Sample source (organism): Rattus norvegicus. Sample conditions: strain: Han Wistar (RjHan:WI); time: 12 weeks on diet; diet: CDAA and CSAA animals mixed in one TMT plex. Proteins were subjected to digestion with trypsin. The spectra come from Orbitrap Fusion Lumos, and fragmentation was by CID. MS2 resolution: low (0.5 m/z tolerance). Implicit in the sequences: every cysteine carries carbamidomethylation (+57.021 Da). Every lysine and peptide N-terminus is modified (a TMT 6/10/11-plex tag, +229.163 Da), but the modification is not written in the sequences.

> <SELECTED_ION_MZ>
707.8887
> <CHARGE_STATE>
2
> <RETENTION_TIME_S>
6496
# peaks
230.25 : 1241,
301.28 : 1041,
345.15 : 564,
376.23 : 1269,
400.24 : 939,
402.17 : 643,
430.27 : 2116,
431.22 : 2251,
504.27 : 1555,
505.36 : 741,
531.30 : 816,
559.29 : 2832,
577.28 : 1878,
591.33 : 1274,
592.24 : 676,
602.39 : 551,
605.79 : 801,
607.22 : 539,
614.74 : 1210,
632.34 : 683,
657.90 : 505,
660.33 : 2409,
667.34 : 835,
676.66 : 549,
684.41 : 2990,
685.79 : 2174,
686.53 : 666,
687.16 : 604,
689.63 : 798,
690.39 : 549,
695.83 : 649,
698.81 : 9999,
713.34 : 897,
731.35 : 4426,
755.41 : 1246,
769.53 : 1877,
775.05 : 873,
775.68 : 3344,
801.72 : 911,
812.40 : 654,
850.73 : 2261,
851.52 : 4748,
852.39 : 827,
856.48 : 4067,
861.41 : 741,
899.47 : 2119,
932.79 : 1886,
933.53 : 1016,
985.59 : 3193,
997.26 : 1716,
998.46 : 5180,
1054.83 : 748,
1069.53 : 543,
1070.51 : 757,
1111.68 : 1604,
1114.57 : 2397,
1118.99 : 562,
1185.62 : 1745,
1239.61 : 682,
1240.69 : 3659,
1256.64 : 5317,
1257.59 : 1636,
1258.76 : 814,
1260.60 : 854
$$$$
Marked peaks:
* 301.28 = b1+
* 400.24 = y3-NH3+
* 402.17 = a2+
* 430.27 = b2+
* 531.30 = a3+
* 559.29 = b3+
* 632.34 = a4+
* 660.33 = b4+
* 667.34 = y6-NH3+
* 684.41 = y6+
* 698.81 = parent-H2O++
* 713.34 = b5-H2O+
* 731.35 = b5+
* 755.41 = y7+
* 856.48 = y8+
* 899.47 = b7+
* 985.59 = y9+
* 998.46 = b8+
* 1111.68 = b9+
* 1114.57 = y10+
* 1240.69 = b10+
Proposed peptide: AEETAPAVLER, very high
Monoisotopic mass: 1413.7666 Da; Error: -2.7 ppm; Intensity explained: 49%; Backbone bonds with an ion: 9 of 10